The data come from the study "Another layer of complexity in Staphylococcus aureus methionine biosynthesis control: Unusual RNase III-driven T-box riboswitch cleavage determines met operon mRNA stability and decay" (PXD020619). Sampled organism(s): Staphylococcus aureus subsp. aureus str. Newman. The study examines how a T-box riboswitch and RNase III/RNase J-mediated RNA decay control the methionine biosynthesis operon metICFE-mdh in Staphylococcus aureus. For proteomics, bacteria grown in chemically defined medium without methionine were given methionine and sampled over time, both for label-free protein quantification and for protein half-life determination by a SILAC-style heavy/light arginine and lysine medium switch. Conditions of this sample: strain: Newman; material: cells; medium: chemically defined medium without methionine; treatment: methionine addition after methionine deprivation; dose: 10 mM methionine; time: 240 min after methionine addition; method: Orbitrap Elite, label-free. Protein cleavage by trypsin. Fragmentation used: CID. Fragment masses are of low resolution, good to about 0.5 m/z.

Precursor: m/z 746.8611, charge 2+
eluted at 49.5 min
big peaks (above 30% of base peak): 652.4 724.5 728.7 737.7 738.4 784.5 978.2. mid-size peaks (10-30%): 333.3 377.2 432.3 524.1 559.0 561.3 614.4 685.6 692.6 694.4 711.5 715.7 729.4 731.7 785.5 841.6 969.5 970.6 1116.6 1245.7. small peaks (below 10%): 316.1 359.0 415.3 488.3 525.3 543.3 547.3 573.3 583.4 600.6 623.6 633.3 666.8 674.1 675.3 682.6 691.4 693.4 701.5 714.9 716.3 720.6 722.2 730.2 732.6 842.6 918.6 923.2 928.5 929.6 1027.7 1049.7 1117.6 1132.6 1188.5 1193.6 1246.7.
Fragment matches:
ion	m/z
y6	784.5
y8 +FK(cam)	1116.6
y8²⁺	559.0
y10²⁺ +SE	666.8
b3 +C(cam)SE	377.2
b4 +F	524.1
b8	1132.6
b3-H2O	359.0
b5-H2O	691.4
y7 or b7	969.5
y9 or b9	1245.7
precursor-H2O²⁺	737.7
b4 M+1	525.3
y6 M+1	785.5
y8 M+1	1117.6
Match: C(cam)SEFK(cam)PYYLTK
Confidence: favoured, 65%
Also possible: none of these [outside chance, 35%]